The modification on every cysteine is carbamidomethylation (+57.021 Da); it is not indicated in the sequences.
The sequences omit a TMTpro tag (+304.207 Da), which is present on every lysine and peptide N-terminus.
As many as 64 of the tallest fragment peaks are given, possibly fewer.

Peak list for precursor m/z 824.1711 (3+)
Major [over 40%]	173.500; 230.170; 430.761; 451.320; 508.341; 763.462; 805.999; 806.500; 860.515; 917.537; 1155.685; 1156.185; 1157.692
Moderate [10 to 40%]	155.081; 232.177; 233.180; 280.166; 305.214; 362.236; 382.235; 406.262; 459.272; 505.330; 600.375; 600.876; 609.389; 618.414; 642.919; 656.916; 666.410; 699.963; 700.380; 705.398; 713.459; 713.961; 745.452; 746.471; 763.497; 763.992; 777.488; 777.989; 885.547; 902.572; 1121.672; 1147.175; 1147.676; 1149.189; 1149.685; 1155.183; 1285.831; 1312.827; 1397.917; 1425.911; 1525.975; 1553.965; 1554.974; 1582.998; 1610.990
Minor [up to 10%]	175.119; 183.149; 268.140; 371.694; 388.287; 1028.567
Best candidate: TVLQRPLSLIQGPPGTGK
Est. probability: 99%
Also possible: none found
Precursor error: -0.5 ppm
Protein's organism: Rattus norvegicus
Measured neutral mass: 2469.491 Da
Identified fragments: 451.320 -> y1, 508.341 -> y2, 609.389 -> y3, 666.410 -> y4, 763.462 -> y5, 382.235 -> y5++, 860.515 -> y6, 430.761 -> y6++, 917.537 -> y7, 459.272 -> y7++, 406.262 -> b1, 505.330 -> b2, 618.414 -> b3, 746.471 -> b4, 902.572 -> b5, 600.375 -> b8++, 1312.827 -> b9, 656.916 -> b9++, 1425.911 -> b10, 713.459 -> b10++, 1553.965 -> b11, 777.488 -> b11++, 1610.990 -> b12, 805.999 -> b12++, 745.452 -> y5-H2O, 1028.567 -> y8-NH3, 885.547 -> b5-NH3, 1397.917 -> a10, 1525.975 -> a11, 1582.998 -> a12, 155.081 -> internal GP, 305.214 -> cleaved tag, 600.876 -> b8++ iso1, 713.961 -> b10++ iso1, 777.989 -> b11++ iso1, 806.500 -> b12++ iso1, 1554.974 -> b11 iso1

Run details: The sample under study is from Rattus norvegicus. Sample details: material: whole brain. Digest: trypsin. Instrument = Orbitrap Fusion; fragmentation = HCD.